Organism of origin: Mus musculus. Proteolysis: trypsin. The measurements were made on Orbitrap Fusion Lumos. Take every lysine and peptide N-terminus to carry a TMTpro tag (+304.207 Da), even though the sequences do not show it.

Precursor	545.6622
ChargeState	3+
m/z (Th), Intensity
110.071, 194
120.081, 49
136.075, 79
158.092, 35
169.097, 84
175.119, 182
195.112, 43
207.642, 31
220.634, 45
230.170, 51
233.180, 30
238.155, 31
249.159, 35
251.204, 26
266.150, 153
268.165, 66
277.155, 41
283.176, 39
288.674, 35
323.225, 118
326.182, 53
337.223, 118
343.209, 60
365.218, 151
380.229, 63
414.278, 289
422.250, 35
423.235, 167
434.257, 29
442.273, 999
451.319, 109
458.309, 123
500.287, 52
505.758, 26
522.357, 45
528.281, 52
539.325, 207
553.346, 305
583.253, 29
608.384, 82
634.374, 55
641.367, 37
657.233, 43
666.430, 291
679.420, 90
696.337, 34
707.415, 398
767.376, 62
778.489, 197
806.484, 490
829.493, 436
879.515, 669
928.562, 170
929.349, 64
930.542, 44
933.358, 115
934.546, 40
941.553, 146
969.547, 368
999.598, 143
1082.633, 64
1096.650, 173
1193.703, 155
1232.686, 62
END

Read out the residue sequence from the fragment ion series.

The precursor is at m/z 545.6622, its charge is 3+, and its neutral mass is 1633.965 Da.

Beginning at water plus a proton (19.018), read the y ions from the C-terminus:
y1 175.119: +156.101 = R
y3 343.209: +168.090 = a gap consistent with A + P
y5 553.346: +210.137 = a gap consistent with L/I + P
y6 666.430: +113.084 = L/I
y7 829.493: +163.063 = Y
y8 928.562: +99.069 = V
y9 999.598: +71.036 = A
y10 1096.650: +97.052 = P
y11 1193.703: +97.053 = P
The whole peptide (MH+) lies 441.27 above the last y ion, matching H with the terminal +304.21

b series read N-terminus first; origin at a proton (1.007):
b1 442.273: +441.266 = H with the terminal +304.21
b2 539.325: +97.052 = P
b4 707.415: +168.090 = a gap consistent with A + P
b5 806.484: +99.069 = V
b6 969.547: +163.063 = Y
b7 1082.633: +113.086 = L/I

Result: HPPAVYL[210.137][168.090]R, incomplete where a mass is shown. L = Leu or Ile.

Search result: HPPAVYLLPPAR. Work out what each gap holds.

- LP: calculated 210.137, observed 210.137
- PA: calculated 168.090, observed 168.090
Peptide mass: 1633.963 Da (calculated).

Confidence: 0.99
Peak annotations: [(442.273, "b1"), (806.484, "b5"), (829.493, "y7"), (707.415, "b4"), (969.547, "b6"), (553.346, "y5"), (666.430, "y6"), (414.278, "a1"), (539.325, "b2"), (778.489, "a5"), (110.071, "imm H"), (175.119, "y1"), (1096.650, "y10"), (928.562, "y8"), (423.235, "y4-NH3"), (1193.703, "y11"), (266.150, "internal-PPA"), (365.218, "internal-PPAV"), (941.553, "a6"), (999.598, "y9"), (679.420, "a4"), (169.097, "internal-PA"), (608.384, "a3"), (136.075, "imm Y"), (268.165, "internal-PAV"), (1082.633, "b7"), (343.209, "y3"), (326.182, "y3-NH3"), (528.281, "internal-PPAVY"), (220.634, "y4²⁺"), (195.112, "internal-PP"), (277.155, "internal-YL"), (641.367, "internal-PPAVYL"), (249.159, "internal-YL-CO"), (422.250, "y4-H2O"), (158.092, "y1-NH3")]